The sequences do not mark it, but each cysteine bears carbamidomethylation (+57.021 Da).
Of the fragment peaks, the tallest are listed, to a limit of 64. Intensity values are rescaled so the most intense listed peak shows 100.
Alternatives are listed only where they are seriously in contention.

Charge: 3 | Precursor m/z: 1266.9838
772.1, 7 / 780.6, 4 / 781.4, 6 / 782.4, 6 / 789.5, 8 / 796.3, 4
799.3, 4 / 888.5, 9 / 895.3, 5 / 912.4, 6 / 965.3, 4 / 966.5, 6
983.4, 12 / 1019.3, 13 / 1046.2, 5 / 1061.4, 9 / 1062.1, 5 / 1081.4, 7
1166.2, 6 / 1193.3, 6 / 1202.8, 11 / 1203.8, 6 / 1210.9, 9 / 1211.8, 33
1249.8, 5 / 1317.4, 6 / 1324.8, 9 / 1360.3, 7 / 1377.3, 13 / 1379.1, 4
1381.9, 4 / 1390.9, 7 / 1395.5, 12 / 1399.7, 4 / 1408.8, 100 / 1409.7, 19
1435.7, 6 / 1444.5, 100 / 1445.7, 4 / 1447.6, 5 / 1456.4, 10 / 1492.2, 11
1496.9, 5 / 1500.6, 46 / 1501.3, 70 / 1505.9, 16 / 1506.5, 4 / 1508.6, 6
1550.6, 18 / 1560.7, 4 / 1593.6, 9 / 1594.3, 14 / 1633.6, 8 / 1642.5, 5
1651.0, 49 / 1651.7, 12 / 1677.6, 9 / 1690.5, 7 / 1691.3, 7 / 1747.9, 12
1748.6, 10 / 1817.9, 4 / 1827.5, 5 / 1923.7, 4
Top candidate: AVDNVNSVIAPALIGKDPTSQAELDNFMVQQLDGTK, almost certain
Modifications: none
Elemental formula: C164H268N44O57S
Calculated monoisotopic mass: 3797.9146 Da
Precursor error: +3.9 ppm
Explained intensity: 70%
Cleavages seen: 19 of 35
Order not fixed by the main ion series: A1-V5, P11-A12, G15-D17, P18-T19, S20-Q21, D25-F27, L32-D33, G34-K36
Explained peaks:
- 1444.5: y27++
- 1408.8: y26++
- 1501.3: y28++
- 1651.0: y31++
- 1211.8: y22++
- 1550.6: y29++
- 1505.9: b29++
- 1377.3: b14 or y12-H2O
- 1019.3: y9
- 1395.5: y12
- 1747.9: b33++
- 983.4: b10
- 1202.8: b24++
- 1492.2: y28-NH3++ or y28-H2O++
- 1456.4: b28++
- 1593.6: y30++
- 1061.4: y19++
- 1324.8: y24++
- 1677.6: b17
- 888.5: y8 or b18++
- 1633.6: b31++
- 772.1: y7-NH3
- 1081.4: b22++
- 1508.6: y13
- 912.4: b9
- 1046.2: b21++
- 895.3: b9-NH3
- 1560.7: b30-H2O++
- 1817.9: b35-H2O++
- 1923.7: y17
- 965.3: b10-H2O
- 799.3: b8

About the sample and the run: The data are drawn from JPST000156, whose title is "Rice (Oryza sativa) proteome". This one is from Oryza sativa. The sample: material: undifferentiated cultured cells; extract: tryptic digest; fraction: SCX flow-through. Proteolysis was carried out with trypsin. The measurements used LTQ Orbitrap as the mass spectrometer and CID for fragmentation. Expect fragment mass errors of up to 0.5 m/z.